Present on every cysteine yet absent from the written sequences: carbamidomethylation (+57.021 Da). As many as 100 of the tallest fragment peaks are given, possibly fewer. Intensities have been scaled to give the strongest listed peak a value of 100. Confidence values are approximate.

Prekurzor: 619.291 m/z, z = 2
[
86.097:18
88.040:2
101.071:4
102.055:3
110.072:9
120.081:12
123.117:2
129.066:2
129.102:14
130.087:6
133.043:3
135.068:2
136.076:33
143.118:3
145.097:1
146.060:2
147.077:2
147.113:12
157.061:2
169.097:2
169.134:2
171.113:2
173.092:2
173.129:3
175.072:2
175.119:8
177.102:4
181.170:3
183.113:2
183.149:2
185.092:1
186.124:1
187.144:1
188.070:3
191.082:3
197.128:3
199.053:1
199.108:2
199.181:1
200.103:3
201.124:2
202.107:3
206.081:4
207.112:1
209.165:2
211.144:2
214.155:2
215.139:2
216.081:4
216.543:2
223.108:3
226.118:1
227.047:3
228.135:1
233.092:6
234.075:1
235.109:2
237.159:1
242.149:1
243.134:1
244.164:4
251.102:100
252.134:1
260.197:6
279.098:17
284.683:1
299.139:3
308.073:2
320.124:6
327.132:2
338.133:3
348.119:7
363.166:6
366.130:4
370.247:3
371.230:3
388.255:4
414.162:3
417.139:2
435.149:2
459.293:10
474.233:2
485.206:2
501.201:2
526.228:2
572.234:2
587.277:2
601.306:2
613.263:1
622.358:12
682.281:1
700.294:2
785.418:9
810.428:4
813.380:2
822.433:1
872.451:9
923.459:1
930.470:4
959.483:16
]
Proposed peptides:
  DYSSYYAQIK (confidence 0.99)
Share of listed intensity explained: 66%; Source protein: Keratin, type I cytoskeletal 20 (Krt20, Q9D312); Protein positions: 123-132; Protein's organism: Mus musculus; Order taken from the database: D1-Y2
Peak identities: 251.102 a2 | 136.076 immonium Y | 86.097 immonium L/I | 279.098 b2 | 959.483 y8 | 129.102 y1-H2O | 622.358 y5 | 147.113 y1 | 459.293 y4 | 785.418 y6 | 872.451 y7 | 348.119 b3-H2O | 363.166 int(YAQ) | 130.087 y1-NH3 | 260.197 y2 | 388.255 y3 | 366.130 b3 | 101.071 immonium Q | 371.230 y3-NH3 | 200.103 int(AQ) | 370.247 y3-H2O | 338.133 a3 | 299.139 int(YY-CO) | 435.149 b4-H2O | 235.109 int(YA) | 501.201 int(YSSY) | 327.132 int(YY) | 88.040 a1 | 485.206 int(SYYA) | 175.072 int(SS) | 147.077 int(SS-CO) | 526.228 int(YYAQ) | 157.061 int(SS-H2O) | 214.155 int(QI-CO) | 242.149 int(QI) | 207.112 int(YA-CO)

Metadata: Biological source: Mus musculus. Recorded for this sample: strain: C57BL/6; material: jejunum enterocytes. The digestion used trypsin. Ions fragmented via HCD.